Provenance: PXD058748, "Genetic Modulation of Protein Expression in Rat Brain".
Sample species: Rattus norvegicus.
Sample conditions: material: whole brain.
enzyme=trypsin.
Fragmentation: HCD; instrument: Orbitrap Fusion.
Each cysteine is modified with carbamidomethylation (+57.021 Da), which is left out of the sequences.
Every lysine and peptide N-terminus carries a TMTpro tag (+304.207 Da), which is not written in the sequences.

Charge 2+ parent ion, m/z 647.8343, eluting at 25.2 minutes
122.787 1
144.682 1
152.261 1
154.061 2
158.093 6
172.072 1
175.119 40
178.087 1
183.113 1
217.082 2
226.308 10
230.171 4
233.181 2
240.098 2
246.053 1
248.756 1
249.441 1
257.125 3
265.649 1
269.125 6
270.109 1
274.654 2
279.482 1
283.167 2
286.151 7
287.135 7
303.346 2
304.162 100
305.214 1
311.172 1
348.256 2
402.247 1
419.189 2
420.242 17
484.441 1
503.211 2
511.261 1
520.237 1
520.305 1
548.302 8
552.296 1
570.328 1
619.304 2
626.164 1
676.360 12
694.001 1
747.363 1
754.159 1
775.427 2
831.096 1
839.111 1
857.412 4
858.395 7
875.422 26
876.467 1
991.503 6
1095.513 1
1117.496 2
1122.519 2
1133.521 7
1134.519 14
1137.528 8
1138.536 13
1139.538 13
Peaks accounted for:
y(1)-NH3	158.09
y(1)	175.12
internal-TD	217.08
internal-QQ	257.13
y(2)-H2O	286.15
y(2)-NH3	287.14
y(2)	304.16
whole tag	305.21
y(3)	419.19
b(1)	420.24
y(4)-NH3	503.21
y(4)	520.24
a(2)	520.31
b(2)	548.30
y(5)	619.30
b(3)	676.36
y(6)	747.36
b(4)	775.43
y(7)-H2O	857.41
y(7)-NH3	858.40
y(7)	875.42
b(6)	991.50
Possible sequences: {"DQQVTDER": "99%"}
Share of listed intensity explained: 68%
Bonds covered: 7 of 7
Source protein: TBC1 domain family, member 16 (Tbc1d16, M0R716)
Protein positions: 361-368